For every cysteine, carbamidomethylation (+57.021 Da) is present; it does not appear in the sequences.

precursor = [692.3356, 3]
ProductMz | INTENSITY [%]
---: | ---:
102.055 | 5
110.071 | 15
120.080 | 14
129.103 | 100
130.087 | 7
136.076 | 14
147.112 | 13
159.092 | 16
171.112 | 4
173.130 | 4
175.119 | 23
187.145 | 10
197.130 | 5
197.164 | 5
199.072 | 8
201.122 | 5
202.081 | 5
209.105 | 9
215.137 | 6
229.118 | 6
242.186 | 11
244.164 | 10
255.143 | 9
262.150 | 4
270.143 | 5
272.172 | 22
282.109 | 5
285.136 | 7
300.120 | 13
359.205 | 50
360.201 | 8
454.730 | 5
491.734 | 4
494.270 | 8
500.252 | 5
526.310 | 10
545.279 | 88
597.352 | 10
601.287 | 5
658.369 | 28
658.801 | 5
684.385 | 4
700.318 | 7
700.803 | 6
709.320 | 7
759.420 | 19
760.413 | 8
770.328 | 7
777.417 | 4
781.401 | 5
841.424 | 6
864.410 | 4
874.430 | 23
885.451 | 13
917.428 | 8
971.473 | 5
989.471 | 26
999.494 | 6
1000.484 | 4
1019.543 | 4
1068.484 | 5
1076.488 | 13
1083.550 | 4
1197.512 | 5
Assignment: KLFHASSNNSDDTLWSPR
Confidence in the match: high
Molecular formula: C90H135N27O30 | Calculated mass: 2073.9868 Da | Explained intensity: 60% | Cleavages seen: 14 of 17 | Organism: Arabidopsis thaliana | Measured neutral mass: 2073.985 Da | Residues the ladder does not order: K1-L2, F3-H4, S7-N8
Interpreted peaks: y1 +R = 175.119 | y2 +P = 272.172 | y3 +S = 359.205 | y4 +W = 545.279 | y5 +L = 658.369 | y6 +T = 759.420 | y7 +D = 874.430 | y8 +D = 989.471 | y9 +S = 1076.488 | y16 2+ = 917.428 | b2 +KL = 242.186 | b4 +FH = 526.310 | b5 +A = 597.352 | b6 +S = 684.385 | b8 +SN = 885.451 | b9 +N = 999.494 | b9 2+ = 500.252 | b11 2+ +SD = 601.287 | b12 2+ +D = 658.801 | b13 2+ +T = 709.320 | y2-NH3 = 255.143 | y8-H2O = 971.473 | b9-NH3 2+ = 491.734 | b13-H2O 2+ = 700.318 | b13-NH3 2+ = 700.803 | int(SN) = 202.081 | int(HA) = 209.105 | int(FH) = 285.136 | imm. H = 110.071 | imm. F = 120.080 | imm. W = 159.092
Probable second peptide in the scan: LKNDTEYKLETM(ox)VGVYR (3+, m/z 692.36): y4 = 494.270 | y7 = 841.424 | b7 = 864.410 | y9 = 1083.550

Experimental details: Sampled organism(s): Arabidopsis thaliana. Recorded for this sample: strain: Col-0; material: seedling nuclei; time: 15-day-old seedlings; medium: MS medium with 1% sucrose; extract: nuclear protein extract. The sample was digested using trypsin. Mass spectrometer used: Q Exactive Plus.